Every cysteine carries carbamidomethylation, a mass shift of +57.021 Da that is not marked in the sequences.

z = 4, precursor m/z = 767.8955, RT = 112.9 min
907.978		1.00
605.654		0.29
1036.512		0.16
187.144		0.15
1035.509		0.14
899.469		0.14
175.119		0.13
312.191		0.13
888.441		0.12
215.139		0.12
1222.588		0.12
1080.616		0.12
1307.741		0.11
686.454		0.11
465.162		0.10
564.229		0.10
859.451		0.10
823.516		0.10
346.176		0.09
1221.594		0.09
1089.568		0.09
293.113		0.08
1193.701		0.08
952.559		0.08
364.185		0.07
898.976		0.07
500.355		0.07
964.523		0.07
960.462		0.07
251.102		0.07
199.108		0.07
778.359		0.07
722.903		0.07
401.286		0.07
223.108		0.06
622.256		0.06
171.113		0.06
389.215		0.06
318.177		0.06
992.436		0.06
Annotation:
y1	175.119
y3	401.286
y4	500.355
y6	686.454
y7	823.516
y8	952.559
y9	1080.616
y10	1193.701
y11	1307.741
y12^2	722.903
y15^2	859.451
y16^2	907.978
y16^3	605.654
y17^2	964.523
y19^2	1089.568
b2	215.139
b7	778.359
y16-18^2	898.976
y16-17^2	899.469
b9-18	960.462
a2	187.144
SY-28 internal	223.108
SY internal	251.102
YE internal	293.113
ISY-18 internal	346.176
ISY internal	364.185
N[+0.9840]GYE internal	465.162
PGESHN internal	622.256
Top hit: LTN[+0.9840]GYEVISYIPGESHNLQEHSVVLIR (highly likely, 90%)
PTMs: deamidation on N3 | Theoretical neutral mass: 3067.5615 Da | Precursor mass error: -2.8 ppm | Bond coverage: 16 of 26 | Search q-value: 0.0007 | Species: Ruegeria pomeroyi | Precursor neutral mass: 3067.553 Da

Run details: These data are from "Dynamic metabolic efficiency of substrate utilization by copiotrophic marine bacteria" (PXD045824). Organisms in this study: Alteromonas macleodii and Ruegeria pomeroyi DSS-3. Cleaved with trypsin. MS instrument: Orbitrap Fusion.